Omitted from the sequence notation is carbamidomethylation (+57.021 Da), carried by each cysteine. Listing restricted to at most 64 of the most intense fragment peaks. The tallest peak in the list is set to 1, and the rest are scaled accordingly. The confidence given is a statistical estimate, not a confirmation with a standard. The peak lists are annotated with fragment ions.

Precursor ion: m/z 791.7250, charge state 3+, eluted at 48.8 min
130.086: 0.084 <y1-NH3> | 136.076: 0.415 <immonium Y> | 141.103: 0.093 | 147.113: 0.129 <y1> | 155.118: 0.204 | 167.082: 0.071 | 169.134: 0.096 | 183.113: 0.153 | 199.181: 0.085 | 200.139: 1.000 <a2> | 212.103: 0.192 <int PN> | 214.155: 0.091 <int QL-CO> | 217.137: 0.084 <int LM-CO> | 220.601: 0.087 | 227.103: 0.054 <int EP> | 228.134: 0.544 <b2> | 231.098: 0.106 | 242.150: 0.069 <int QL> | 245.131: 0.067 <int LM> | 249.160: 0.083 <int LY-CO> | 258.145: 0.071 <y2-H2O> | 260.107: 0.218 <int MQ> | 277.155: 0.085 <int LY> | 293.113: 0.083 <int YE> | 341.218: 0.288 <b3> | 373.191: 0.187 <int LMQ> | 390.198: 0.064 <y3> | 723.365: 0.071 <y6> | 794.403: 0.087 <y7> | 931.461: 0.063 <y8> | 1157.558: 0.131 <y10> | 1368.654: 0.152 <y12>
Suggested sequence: NILMQLYEPNPEHAGYLNEK
Estimated probability: 90%
Next best: none
Modified residues: none | Chemical formula: C106H161N27O33S | Mass error: +2.6 ppm | Share of listed intensity explained: 83% | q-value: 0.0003 | Observed mass: 2372.153 Da | Residues the ladder does not order: N1-I2, M4-E8, P9-N10, P11-E12, G15-L17, N18-E19

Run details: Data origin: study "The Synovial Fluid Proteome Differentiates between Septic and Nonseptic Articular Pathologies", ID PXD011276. The biological source of the sample is Equus caballus. Sample conditions: material: synovial fluid; health: osteoarthritis; extract: ProteoMiner low-abundance protein enrichment, on-bead tryptic digest. The proteins underwent trypsin digestion. Instrument: Q Exactive.